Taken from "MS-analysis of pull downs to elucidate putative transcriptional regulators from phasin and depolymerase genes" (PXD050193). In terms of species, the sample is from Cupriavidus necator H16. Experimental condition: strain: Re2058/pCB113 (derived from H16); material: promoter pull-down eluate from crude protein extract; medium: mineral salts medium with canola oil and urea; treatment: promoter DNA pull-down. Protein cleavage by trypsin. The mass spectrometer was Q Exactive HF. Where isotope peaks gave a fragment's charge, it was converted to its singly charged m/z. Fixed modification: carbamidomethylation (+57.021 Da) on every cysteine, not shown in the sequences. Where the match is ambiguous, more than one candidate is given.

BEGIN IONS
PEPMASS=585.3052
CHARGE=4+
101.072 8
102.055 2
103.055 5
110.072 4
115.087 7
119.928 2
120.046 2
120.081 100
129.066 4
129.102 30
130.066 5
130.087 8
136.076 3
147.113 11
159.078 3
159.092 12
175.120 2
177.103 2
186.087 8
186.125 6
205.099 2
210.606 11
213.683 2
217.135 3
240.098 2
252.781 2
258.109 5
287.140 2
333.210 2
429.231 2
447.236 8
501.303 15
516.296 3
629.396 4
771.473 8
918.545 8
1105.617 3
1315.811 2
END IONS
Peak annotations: 147.113: y1, 333.210: y3, 501.303: y5, 629.396: y6, 771.473: y8, 918.545: y9, 205.099: b2, 447.236: b4, 129.102: y1-H2O, 130.087: y1-NH3, 429.231: b4-H2O, 177.103: a2, 159.078: int(TG), 186.087: int(GQ), 186.125: int(GK), 240.098: int(QE-H2O), 258.109: int(QE), 101.072: immonium Q, 102.055: immonium E, 120.081: immonium F, 159.092: immonium W
Candidates:
- FGKNPFTGQEQWFAAKPASVK 0.90
Formula: C110H160N28O29
Error: +0.5 ppm
Backbone bonds with an ion: 8 of 20
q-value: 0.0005
Source protein: DNA-binding protein (PHG287, Q7WX55)
Location: 113-133
Precursor neutral mass: 2337.192 Da